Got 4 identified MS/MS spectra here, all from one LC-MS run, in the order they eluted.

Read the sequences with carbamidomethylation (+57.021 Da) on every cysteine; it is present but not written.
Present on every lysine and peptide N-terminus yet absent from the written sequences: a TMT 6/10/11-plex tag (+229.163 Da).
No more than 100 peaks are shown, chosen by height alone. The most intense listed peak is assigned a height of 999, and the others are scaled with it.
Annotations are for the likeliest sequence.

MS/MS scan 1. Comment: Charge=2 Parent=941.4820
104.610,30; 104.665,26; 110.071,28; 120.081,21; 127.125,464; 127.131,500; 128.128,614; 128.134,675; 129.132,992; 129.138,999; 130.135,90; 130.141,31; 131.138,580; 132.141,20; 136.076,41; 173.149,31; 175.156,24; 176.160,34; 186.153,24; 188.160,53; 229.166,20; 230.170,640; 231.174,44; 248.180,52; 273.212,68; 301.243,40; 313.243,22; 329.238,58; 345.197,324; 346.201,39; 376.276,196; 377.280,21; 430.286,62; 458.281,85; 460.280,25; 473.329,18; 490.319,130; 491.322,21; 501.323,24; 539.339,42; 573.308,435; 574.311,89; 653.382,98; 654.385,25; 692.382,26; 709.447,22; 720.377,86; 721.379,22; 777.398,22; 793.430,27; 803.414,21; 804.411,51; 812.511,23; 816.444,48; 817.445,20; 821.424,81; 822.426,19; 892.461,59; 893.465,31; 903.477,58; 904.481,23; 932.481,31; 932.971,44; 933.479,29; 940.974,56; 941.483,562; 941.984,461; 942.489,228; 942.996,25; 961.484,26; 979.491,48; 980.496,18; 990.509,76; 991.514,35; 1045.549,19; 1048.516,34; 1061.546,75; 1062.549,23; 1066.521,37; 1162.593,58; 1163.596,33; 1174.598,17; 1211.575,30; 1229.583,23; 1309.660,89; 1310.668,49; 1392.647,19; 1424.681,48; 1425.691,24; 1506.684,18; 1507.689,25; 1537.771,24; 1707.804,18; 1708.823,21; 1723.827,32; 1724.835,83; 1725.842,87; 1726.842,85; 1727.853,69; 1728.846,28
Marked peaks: y1 (376.276) | y2 (490.319) | y3 (653.382) | y4 (816.444) | y5 (903.477) | y6 (990.509) | y7 (1061.546) | y8 (1162.593) | y9 (1309.660) | y10 (1424.681) | y11 (1537.771) | b1 (345.197) | b2 (458.281) | b3 (573.308) | b4 (720.377) | b5 (821.424) | b6 (892.461) | b7 (979.491) | b8 (1066.521) | b9 (1229.583) | b10 (1392.647) | b11 (1506.684) | b5-H2O (803.414) | b7-H2O (961.484) | b8-H2O (1048.516) | b9-H2O (1211.575) | a2 (430.286) | a4 (692.382) | a5 (793.430) | precursor-H2O²⁺ (932.481) | precursor-NH3²⁺ (932.971) | precursor²⁺ (941.483) | imm. F (120.081) | imm. Y (136.076) | tag ion (230.170) | reporter (127.125) | reporter (127.131) | reporter (128.128) | reporter (128.134) | reporter (129.132) | reporter (129.138) | reporter (130.135) | reporter (130.141) | reporter (131.138) | reporter isotope (132.141) | tag ion isotope (231.174) | b1 isotope (346.201) | y1 isotope (377.280) | y2 isotope (491.322) | b3 isotope (574.311) | y3 isotope (654.385) | b4 isotope (721.379) | y4 isotope (817.445) | b5 isotope (822.426) | b6 isotope (893.465) | y5 isotope (904.481) | precursor-NH3²⁺ isotope (933.479) | precursor²⁺ isotope (941.984) | precursor²⁺ 2nd isotope (942.489) | precursor²⁺ 3rd isotope (942.996) | b7 isotope (980.496) | y6 isotope (991.514) | y7 isotope (1062.549) | y8 isotope (1163.596) | y9 isotope (1310.668) | y10 isotope (1425.691) | b11 isotope (1507.689)
Call: DIDFTASSYYNK
Confidence in the match: very high
Alternative assignments: -
Bonds covered: 11 of 11
From protein: MHC class II beta subunit (H9B8H8)
Position in protein: 38-49
Species: Oreochromis niloticus

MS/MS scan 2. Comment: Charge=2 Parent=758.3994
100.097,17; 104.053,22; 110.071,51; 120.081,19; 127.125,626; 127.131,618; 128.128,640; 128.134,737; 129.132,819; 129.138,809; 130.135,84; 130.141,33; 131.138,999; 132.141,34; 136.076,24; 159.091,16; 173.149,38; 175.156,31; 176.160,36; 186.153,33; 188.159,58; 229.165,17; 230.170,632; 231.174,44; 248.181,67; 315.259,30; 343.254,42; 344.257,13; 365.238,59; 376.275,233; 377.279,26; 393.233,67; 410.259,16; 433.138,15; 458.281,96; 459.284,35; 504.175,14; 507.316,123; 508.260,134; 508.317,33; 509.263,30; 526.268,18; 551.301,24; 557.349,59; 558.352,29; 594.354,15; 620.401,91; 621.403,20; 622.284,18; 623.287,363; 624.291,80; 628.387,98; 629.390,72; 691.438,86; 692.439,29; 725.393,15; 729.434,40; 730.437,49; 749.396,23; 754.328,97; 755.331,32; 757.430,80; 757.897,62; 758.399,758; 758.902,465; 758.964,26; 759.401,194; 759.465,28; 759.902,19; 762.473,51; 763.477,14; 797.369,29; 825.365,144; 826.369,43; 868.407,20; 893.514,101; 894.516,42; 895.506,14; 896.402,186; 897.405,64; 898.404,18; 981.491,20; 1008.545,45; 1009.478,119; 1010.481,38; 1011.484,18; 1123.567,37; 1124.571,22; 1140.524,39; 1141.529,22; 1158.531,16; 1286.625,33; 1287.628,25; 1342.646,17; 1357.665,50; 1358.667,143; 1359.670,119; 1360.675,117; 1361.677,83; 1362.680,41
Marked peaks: y1 (376.275) | y2 (507.316) | y3 (620.401) | y4 (691.438) | y5 (762.473) | y6 (893.514) | y7 (1008.545) | y8 (1123.567) | b1 (393.233) | b2 (508.260) | b3 (623.287) | b4 (754.328) | b5 (825.365) | b6 (896.402) | b7 (1009.478) | b8 (1140.524) | a1 (365.238) | a5 (797.369) | a6 (868.407) | a7 (981.491) | precursor-H2O²⁺ (749.396) | precursor²⁺ (758.399) | internal DDMA (433.138) | imm. M (104.053) | imm. Y (136.076) | tag ion (230.170) | reporter (127.125) | reporter (127.131) | reporter (128.128) | reporter (128.134) | reporter (129.132) | reporter (129.138) | reporter (130.135) | reporter (130.141) | reporter (131.138) | reporter isotope (132.141) | tag ion isotope (231.174) | y1 isotope (377.279) | y2 isotope (508.317) | b2 isotope (509.263) | y3 isotope (621.403) | b3 isotope (624.291) | y4 isotope (692.439) | b4 isotope (755.331) | precursor²⁺ isotope (758.902) | precursor²⁺ 2nd isotope (759.401) | precursor²⁺ 3rd isotope (759.902) | y5 isotope (763.477) | b5 isotope (826.369) | y6 isotope (894.516) | b6 isotope (897.405) | b6 2nd isotope (898.404) | b7 isotope (1010.481) | b7 2nd isotope (1011.484) | y8 isotope (1124.571) | b8 isotope (1141.529)
Call: YDDMAALMK
Confidence in the match: very high
Alternative assignments: -
Bonds covered: 8 of 8
From protein: 14-3-3 domain-containing protein (LOC100691663, I3JIH8)
Position in protein: 22-30
Species: Oreochromis niloticus

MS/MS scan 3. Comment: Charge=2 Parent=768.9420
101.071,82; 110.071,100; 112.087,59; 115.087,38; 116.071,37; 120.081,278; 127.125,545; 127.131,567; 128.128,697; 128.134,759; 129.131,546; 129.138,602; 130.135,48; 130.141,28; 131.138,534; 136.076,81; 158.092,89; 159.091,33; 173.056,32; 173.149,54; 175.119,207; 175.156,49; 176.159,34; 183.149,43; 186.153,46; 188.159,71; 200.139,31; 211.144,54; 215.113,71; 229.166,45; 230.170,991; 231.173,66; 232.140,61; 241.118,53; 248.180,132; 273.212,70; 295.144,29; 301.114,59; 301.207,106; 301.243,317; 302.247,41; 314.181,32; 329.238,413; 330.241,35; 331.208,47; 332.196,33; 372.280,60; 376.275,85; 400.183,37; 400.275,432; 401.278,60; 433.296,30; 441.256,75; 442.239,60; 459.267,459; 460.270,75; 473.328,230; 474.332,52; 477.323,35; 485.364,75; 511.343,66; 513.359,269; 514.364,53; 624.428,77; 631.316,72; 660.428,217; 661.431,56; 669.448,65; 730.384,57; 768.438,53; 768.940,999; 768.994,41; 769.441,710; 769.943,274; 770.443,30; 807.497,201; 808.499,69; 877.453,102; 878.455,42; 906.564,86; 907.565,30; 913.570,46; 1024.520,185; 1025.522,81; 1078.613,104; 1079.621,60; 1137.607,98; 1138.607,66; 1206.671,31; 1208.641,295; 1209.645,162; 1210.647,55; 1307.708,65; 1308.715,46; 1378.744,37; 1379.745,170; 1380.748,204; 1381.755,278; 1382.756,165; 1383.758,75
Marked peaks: y1 (175.119) | y2 (232.140) | y3 (331.208) | y4 (459.267) | y6 (631.316) | y7 (730.384) | y8 (877.453) | y9 (1024.520) | y10 (1137.607) | y11 (1208.641) | b1 (329.238) | b2 (400.275) | b3 (513.359) | b4 (660.428) | b5 (807.497) | b6 (906.564) | b8 (1078.613) | b9 (1206.671) | y1-NH3 (158.092) | y2-NH3 (215.113) | y3-NH3 (314.181) | y4-H2O (441.256) | y4-NH3 (442.239) | a1 (301.243) | a2 (372.280) | a3 (485.364) | precursor²⁺ (768.940) | internal GD (173.056) | internal FF (295.144) | internal GDQ (301.114) | internal AIF (332.196) | internal VGDQ (400.183) | imm. Q (101.071) | imm. R-NH3 (112.087) | imm. F (120.081) | tag ion (230.170) | reporter (127.125) | reporter (127.131) | reporter (128.128) | reporter (128.134) | reporter (129.131) | reporter (129.138) | reporter (130.135) | reporter (130.141) | reporter (131.138) | tag ion isotope (231.173) | a1 isotope (302.247) | b1 isotope (330.241) | b2 isotope (401.278) | y4 isotope (460.270) | b3 isotope (514.364) | b4 isotope (661.431) | precursor²⁺ isotope (769.441) | precursor²⁺ 2nd isotope (769.943) | precursor²⁺ 3rd isotope (770.443) | b5 isotope (808.499) | y8 isotope (878.455) | b6 isotope (907.565) | y9 isotope (1025.522) | b8 isotope (1079.621) | y10 isotope (1138.607) | y11 isotope (1209.645) | y11 2nd isotope (1210.647)
Call: VAIFFVGDQVGR
Confidence in the match: very high
Alternative assignments: -
Bonds covered: 10 of 11
From protein: Collagen type VI alpha 3 chain (COL6A3, A0A669BIT2)
Position in protein: 2530-2541
Species: Oreochromis niloticus
Likely also present: APLLPFPVPK, 2+, precursor 769.00. Ions: y1 (376.275) | y2 (473.328) | b3 (511.343) | b4 (624.428) | y4 (669.448) | y6 (913.570)

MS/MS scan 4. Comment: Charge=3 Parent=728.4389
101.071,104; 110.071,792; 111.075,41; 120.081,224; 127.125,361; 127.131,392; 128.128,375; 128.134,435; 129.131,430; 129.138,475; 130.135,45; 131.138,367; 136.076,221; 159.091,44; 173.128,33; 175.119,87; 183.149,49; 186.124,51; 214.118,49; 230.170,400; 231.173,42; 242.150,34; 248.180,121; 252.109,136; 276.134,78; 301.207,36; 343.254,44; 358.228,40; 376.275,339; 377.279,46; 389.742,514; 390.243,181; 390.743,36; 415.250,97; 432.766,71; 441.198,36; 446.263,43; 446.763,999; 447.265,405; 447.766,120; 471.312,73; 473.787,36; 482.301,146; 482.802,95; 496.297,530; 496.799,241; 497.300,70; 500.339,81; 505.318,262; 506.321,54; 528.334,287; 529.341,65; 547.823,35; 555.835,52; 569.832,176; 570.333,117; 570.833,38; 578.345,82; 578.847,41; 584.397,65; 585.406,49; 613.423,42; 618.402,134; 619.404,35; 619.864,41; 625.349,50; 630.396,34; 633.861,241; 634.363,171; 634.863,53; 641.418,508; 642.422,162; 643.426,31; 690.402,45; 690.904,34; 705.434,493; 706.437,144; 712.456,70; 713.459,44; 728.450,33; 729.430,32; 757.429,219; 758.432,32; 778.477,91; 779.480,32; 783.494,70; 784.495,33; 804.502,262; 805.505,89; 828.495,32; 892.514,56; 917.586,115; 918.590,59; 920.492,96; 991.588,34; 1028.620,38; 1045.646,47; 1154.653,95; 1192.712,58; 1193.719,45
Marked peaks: y1 (376.275) | y2 (505.318) | y3 (618.402) | y4 (705.434) | y5 (804.502) | y6 (917.586) | y7 (1045.646) | y8 (1192.712) | y12²⁺ (828.495) | b1 (301.207) | b2 (415.250) | b3 (528.334) | b4 (641.418) | b5 (778.477) | b5²⁺ (389.742) | b6 (892.514) | b6²⁺ (446.763) | b7 (991.588) | b7²⁺ (496.297) | b8²⁺ (569.832) | b9²⁺ (633.861) | b10²⁺ (690.402) | y7-NH3 (1028.620) | b9-NH3²⁺ (625.349) | a3 (500.339) | a4 (613.423) | internal NV-CO (186.124) | internal NV (214.118) | internal QL (242.150) | internal HN (252.109) | internal FQ (276.134) | imm. Q (101.071) | imm. H (110.071) | imm. F (120.081) | tag ion (230.170) | reporter (127.125) | reporter (127.131) | reporter (128.128) | reporter (128.134) | reporter (129.131) | reporter (129.138) | reporter (130.135) | reporter (131.138) | imm. H isotope (111.075) | tag ion isotope (231.173) | y1 isotope (377.279) | b5²⁺ isotope (390.243) | b5²⁺ 2nd isotope (390.743) | b6²⁺ isotope (447.265) | b6²⁺ 2nd isotope (447.766) | b7²⁺ isotope (496.799) | b7²⁺ 2nd isotope (497.300) | y2 isotope (506.321) | b3 isotope (529.341) | b8²⁺ isotope (570.333) | b8²⁺ 2nd isotope (570.833) | y3 isotope (619.404) | b9²⁺ isotope (634.363) | b9²⁺ 2nd isotope (634.863) | b4 isotope (642.422) | b4 2nd isotope (643.426) | b10²⁺ isotope (690.904) | y4 isotope (706.437) | b5 isotope (779.480) | y5 isotope (805.505) | y6 isotope (918.590) | y8 isotope (1193.719)
Call: ANLIHNVFQLVSIEK
Confidence in the match: very high
Alternative assignments: -
Bonds covered: 14 of 14
From protein: Aminopeptidase (ERAP1, A0A669EBT5)
Position in protein: 653-667
Species: Oreochromis niloticus

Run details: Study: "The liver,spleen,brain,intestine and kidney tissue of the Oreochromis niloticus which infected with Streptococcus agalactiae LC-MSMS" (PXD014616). organism=Oreochromis niloticus niloticus. Recorded for this sample: fraction: 10. Proteins were subjected to digestion with trypsin. Spectra from Q Exactive, fragmentation method HCD.